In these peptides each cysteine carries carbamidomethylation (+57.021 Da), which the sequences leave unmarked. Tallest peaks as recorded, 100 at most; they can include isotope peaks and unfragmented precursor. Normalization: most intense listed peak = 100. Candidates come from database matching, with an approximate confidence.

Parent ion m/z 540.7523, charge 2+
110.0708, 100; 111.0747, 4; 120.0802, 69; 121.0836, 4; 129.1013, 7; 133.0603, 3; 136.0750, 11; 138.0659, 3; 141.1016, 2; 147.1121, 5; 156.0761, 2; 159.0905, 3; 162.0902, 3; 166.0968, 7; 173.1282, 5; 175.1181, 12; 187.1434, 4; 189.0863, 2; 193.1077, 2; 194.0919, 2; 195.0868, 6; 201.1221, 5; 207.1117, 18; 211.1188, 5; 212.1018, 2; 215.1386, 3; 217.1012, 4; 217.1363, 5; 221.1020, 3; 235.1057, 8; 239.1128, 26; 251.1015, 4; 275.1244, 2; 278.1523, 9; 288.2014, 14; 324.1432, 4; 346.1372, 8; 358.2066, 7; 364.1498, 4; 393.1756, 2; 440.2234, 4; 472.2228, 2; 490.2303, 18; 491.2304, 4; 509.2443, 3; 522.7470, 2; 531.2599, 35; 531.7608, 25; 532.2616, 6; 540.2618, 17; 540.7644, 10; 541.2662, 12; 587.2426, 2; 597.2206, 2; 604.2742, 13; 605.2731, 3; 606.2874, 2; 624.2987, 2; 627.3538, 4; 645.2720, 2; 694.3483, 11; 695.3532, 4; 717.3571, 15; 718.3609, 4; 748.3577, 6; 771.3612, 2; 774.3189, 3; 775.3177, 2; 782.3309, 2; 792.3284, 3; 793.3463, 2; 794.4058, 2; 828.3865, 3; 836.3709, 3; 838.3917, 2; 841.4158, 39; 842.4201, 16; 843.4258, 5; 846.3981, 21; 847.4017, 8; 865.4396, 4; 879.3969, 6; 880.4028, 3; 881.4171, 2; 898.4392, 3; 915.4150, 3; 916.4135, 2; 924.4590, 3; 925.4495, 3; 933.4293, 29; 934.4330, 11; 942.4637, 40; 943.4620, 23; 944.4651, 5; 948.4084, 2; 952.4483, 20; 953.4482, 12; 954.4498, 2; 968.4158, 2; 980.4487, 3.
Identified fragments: {"147.1121": "y1", "278.1523": "y2", "393.1756": "y3", "490.2303": "y4", "604.2742": "y5", "717.3571": "y6", "846.3981": "y7", "933.4293": "y8", "235.1057": "b2", "364.1498": "b3", "129.1013": "y1-H2O", "472.2228": "y4-H2O", "587.2426": "y5-NH3", "828.3865": "y7-H2O", "915.4150": "y8-H2O", "346.1372": "b3-H2O", "207.1117": "a2", "120.0802": "imm(F)", "121.0836": "imm(F) M+1", "491.2304": "y4 M+1", "605.2731": "y5 M+1", "718.3609": "y6 M+1", "847.4017": "y7 M+1", "916.4135": "y8-H2O M+1", "934.4330": "y8 M+1"}
Leading candidate: FSEINPDMK
Estimated confidence: 99%
Modifications: none
Molecular formula: C47H73N11O16S
Monoisotopic mass: 1079.4957 Da
Matched intensity: 31%
Bonds covered: 8 of 8
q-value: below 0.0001
Protein: Adhesion G protein-coupled receptor E5 (ADGRE5, P48960)
Species: Homo sapiens
Measured neutral mass: 1079.490 Da
Order not shown by the fragments: none

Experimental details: The origin of the sample is Homo sapiens. Experimental condition: material: colon biopsy tissue; clinical group: severe ulcerative colitis; treatment: none (no infliximab history). For digestion, trypsin was used. Spectra were recorded on Orbitrap Exploris 480 using HCD fragmentation.